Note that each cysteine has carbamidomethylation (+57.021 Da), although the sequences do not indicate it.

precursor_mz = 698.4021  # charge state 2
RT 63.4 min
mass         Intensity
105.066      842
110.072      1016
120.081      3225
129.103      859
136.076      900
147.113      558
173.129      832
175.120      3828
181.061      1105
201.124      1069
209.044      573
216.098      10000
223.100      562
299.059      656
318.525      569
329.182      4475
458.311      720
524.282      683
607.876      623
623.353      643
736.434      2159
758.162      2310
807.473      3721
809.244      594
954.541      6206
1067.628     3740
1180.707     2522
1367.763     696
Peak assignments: b2 216.098 | y8 954.541 | b3 329.182 | y1 175.120 | y9 1067.628 | y7 807.473 | F immonium 120.081 | y10 1180.707 | y6 736.434 | y4 524.282 | y5 623.353
Hits:
1. SQLLFALVFTTR (likely)
2. SQILFALVFTTR (unlikely)
Neutral mass: 1394.790 Da

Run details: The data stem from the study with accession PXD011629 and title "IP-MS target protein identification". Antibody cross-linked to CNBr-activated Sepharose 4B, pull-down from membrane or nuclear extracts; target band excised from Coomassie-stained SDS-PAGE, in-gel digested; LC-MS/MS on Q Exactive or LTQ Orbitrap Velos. Recorded for this sample: material: SDS-PAGE gel band of immunoprecipitate; treatment: immunoprecipitation with monoclonal antibody; extract: antibody pull-down, in-gel digest. Proteins were digested with trypsin. Method used for fragmentation: HCD.